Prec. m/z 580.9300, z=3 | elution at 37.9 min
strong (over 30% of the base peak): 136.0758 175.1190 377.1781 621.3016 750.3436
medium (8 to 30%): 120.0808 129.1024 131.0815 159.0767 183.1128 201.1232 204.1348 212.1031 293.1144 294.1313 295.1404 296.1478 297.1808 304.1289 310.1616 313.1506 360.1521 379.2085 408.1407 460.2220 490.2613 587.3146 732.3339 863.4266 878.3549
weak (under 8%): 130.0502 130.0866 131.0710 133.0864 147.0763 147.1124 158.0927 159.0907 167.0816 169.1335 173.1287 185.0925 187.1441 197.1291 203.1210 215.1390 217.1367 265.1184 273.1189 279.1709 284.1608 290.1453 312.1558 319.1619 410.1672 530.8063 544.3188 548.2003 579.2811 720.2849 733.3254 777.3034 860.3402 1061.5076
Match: GTYEDPNTIEMLSDR (99%)
Formula: C72H113N19O29S | Monoisotopic mass: 1739.7672 Da | Mass error: +0.5 ppm | Matched intensity: 72% | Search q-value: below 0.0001 | Neutral mass: 1739.768 Da
Annotation:
131.0815	a2
136.0758	imm(Y)
158.0927	y1-NH3
159.0767	b2
173.1287	internal LS-CO
175.1190	y1
183.1128	internal LS-H2O
187.1441	internal TI-CO
197.1291	internal TI-H2O
201.1232	internal LS
212.1031	internal PN
215.1390	internal TI
265.1184	internal TY
273.1189	y2-NH3
290.1453	y2
293.1144	internal YE
295.1404	internal PNT-H2O
304.1289	b3-H2O
313.1506	internal PNT
360.1521	y3-NH3
377.1781	y3
408.1407	internal YED
490.2613	y4
548.2003	b5-H2O
579.2811	y10-H2O^2
621.3016	y5
732.3339	y6-H2O
750.3436	y6
777.3034	b7
860.3402	b8-H2O
863.4266	y7
878.3549	b8

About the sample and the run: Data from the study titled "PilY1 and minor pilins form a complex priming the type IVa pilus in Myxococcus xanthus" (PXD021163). Sample species: Myxococcus xanthus DK 1622. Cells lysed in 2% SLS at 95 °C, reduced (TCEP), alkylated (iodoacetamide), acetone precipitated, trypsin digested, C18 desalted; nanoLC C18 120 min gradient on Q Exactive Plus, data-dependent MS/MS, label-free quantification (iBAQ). Experimental condition: strain: DK1622 derivative. Digest: trypsin.